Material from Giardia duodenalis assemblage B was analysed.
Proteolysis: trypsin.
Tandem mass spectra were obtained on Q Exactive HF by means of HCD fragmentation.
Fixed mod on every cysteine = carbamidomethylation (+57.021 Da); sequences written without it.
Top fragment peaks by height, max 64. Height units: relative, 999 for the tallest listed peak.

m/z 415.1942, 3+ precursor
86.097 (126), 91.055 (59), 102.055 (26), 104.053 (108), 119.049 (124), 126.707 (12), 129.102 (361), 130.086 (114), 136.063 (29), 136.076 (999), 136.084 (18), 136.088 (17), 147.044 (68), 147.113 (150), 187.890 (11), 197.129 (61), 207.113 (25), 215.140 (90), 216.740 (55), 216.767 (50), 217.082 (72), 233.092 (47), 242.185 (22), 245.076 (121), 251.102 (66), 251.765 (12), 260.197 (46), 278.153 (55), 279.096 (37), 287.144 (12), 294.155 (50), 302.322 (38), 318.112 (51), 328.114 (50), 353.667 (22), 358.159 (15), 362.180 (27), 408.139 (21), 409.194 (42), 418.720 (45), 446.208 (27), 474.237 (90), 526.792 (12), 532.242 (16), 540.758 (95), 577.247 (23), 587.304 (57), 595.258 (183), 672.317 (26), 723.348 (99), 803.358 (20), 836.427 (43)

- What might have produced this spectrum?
  YDEIKGEMMK 0.99

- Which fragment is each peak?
  86.097 imm L/I, 102.055 imm E, 104.053 imm M, 129.102 y1-H2O, 130.086 y1-NH3, 136.076 imm Y, 147.113 y1, 217.082 internal DE-CO, 242.185 internal IK, 245.076 internal DE, 251.102 a2, 278.153 y2, 279.096 b2, 318.112 internal GEM, 353.667 y6-NH3^2+, 358.159 internal DEI, 362.180 y6^2+, 408.139 b3, 409.194 y3, 418.720 y7^2+, 446.208 internal KGEM, 474.237 y8-H2O^2+, 532.242 y9-NH3^2+, 540.758 y9^2+, 577.247 y5-H2O, 595.258 y5, 723.348 y6, 836.427 y7

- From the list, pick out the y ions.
  y1, y2, y3, y5, y6, y7 and y9.